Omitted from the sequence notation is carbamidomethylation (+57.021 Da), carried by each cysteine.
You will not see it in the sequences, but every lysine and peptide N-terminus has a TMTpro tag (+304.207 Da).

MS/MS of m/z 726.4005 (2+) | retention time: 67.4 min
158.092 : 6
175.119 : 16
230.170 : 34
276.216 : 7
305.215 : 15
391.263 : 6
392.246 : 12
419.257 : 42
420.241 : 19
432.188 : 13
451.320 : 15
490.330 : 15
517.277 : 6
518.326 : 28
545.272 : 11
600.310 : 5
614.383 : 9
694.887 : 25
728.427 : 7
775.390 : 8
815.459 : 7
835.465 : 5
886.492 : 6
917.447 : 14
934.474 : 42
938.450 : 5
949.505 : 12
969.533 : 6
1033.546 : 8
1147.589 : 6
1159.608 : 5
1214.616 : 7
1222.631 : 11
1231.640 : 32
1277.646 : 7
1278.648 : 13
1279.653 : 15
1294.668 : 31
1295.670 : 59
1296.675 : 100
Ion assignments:
mz,ion
175.119,y(1) +R
934.474,y(8)
1033.546,y(9) +V
517.277,y(9)++
419.257,b(1) +N
518.326,b(2) +V
835.465,b(5) +PYG
949.505,b(6) +N
158.092,y(1)-NH3
600.310,y(5)-NH3
917.447,y(8)-NH3
391.263,a(1)
490.330,a(2)
432.188,int PYGN
545.272,int PYGNI
305.215,whole tag
Best match: NVPYGNIQSR, probability 0.99
Chemical formula: C57[13C]7H103N17[15N]2O19
Calculated mass: 1450.7853 Da
Matched intensity: 35%
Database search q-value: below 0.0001
Organism: Homo sapiens
Observed mass: 1450.786 Da
Residues whose order the peaks leave open: P3-G5, I7-S9

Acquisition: The sample material stems from Homo sapiens. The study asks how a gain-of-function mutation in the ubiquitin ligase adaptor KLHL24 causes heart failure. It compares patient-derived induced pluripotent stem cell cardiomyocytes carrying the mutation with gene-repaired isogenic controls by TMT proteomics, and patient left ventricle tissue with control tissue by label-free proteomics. Protein digestion was performed with trypsin. Mass spectrometer Orbitrap Exploris 480, fragmentation HCD.